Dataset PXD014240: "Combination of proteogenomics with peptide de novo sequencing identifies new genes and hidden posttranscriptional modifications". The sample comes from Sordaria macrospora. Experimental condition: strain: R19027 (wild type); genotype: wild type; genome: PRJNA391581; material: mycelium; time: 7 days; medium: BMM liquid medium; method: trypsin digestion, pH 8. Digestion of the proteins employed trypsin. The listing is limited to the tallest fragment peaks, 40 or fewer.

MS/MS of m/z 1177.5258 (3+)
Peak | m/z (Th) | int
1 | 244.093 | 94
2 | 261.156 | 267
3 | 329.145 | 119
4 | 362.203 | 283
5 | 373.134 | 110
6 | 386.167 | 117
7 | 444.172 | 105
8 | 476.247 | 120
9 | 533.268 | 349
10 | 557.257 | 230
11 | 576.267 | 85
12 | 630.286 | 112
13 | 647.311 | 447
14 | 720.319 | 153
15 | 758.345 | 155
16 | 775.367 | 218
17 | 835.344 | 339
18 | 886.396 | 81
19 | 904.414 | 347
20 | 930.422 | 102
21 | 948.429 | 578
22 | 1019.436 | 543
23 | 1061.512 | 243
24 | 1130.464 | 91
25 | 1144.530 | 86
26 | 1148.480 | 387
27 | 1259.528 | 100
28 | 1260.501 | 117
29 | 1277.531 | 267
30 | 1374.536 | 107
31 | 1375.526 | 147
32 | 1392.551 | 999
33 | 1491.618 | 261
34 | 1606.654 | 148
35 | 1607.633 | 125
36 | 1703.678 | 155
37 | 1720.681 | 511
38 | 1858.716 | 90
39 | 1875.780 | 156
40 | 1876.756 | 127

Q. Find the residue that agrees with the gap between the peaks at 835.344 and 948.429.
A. Here the gap is 113.085, a match for leucine or isoleucine (L/I) with its residue mass of 113.084.

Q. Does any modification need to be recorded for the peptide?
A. No.

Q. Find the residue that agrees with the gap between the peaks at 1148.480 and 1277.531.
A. It works out to 129.051, which fits glutamate (E) (residue mass 129.043).

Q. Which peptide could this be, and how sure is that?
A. ALDQEYDILTDYTLGVNDVDEEDEQNGNTGGK
Confidence in the match: 99%

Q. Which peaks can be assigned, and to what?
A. 261.156 y3 | 362.203 y4 | 476.247 y5 | 533.268 y6 | 647.311 y7 | 775.367 y8 | 904.414 y9 | 1019.436 y10 | 1148.480 y11 | 1277.531 y12 | 1392.551 y13 | 1491.618 y14 | 1606.654 y15 | 1720.681 y16 | 1876.756 y18 | 557.257 b5 | 720.319 b6 | 835.344 b7 | 948.429 b8 | 1061.512 b9 | 630.286 y7-NH3 | 758.345 y8-NH3 | 886.396 y9-H2O | 1130.464 y11-H2O | 1259.528 y12-H2O | 1260.501 y12-NH3 | 1374.536 y13-H2O | 1375.526 y13-NH3 | 1703.678 y16-NH3 | 930.422 b8-H2O | 244.093 DQ internal | 329.145 VND internal | 373.134 DQE internal | 386.167 GVND internal | 444.172 NDVD internal